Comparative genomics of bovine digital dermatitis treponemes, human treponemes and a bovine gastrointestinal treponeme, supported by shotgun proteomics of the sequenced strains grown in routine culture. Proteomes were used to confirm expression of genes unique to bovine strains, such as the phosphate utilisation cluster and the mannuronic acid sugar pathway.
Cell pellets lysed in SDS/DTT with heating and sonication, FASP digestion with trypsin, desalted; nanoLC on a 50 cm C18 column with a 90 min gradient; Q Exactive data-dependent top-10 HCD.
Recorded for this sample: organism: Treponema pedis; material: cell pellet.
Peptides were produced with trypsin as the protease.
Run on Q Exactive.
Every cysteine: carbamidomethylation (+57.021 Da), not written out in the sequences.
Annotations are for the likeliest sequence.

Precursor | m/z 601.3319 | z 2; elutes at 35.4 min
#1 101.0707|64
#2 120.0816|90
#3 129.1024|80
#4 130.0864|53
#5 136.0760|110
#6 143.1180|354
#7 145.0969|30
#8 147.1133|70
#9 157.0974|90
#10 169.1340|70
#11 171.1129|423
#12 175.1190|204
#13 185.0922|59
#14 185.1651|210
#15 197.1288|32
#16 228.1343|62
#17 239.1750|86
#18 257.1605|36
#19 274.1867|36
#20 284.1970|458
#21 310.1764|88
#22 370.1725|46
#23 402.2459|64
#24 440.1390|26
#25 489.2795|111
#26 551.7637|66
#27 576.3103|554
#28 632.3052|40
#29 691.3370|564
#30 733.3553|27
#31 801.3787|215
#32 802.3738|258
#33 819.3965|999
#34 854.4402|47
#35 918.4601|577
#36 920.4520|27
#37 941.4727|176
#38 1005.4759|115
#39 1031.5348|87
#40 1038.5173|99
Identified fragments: {"175.1190": "y1 +R", "274.1867": "y2 +V", "402.2459": "y4 +GA", "489.2795": "y5 +S", "576.3103": "y6 +S", "691.3370": "y7 +D", "819.3965": "y8 +Q", "918.4601": "y9 +V", "171.1129": "b2 +GL", "284.1970": "b3 +L", "257.1605": "y2-17", "801.3787": "y8-18", "802.3738": "y8-17", "143.1180": "a2", "228.1343": "int VQ", "101.0707": "imm. Q"}
Sequence: GLLVQDSSGAVR
Probability: 99%
Modifications: none
Monoisotopic mass: 1200.6463 Da
Explained intensity: 73%